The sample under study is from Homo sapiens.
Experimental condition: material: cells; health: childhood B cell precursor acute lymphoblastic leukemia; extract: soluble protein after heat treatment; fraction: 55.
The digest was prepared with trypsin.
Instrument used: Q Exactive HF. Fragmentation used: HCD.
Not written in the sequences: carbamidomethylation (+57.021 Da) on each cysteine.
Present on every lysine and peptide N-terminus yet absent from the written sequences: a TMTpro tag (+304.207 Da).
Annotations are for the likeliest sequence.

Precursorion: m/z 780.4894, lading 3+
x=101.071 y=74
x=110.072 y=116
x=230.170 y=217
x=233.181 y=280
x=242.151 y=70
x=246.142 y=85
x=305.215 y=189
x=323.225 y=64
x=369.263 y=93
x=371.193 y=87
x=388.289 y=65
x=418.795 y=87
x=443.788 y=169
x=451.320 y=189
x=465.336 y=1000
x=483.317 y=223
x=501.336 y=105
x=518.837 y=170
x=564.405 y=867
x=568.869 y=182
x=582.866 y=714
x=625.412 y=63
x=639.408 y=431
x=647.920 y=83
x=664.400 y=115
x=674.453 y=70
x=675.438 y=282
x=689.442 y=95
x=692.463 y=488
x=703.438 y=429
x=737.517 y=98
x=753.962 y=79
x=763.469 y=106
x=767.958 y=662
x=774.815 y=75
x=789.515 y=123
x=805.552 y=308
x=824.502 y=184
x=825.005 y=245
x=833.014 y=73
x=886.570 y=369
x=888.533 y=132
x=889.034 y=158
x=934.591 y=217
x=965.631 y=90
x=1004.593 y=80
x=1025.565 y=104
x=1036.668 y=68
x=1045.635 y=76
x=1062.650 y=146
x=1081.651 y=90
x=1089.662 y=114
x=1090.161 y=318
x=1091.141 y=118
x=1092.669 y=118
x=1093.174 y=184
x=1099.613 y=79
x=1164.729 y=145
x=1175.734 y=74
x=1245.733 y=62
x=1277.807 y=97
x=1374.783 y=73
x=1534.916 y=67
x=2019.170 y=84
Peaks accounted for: nothing assigned
Proposed peptide: no peptide assigned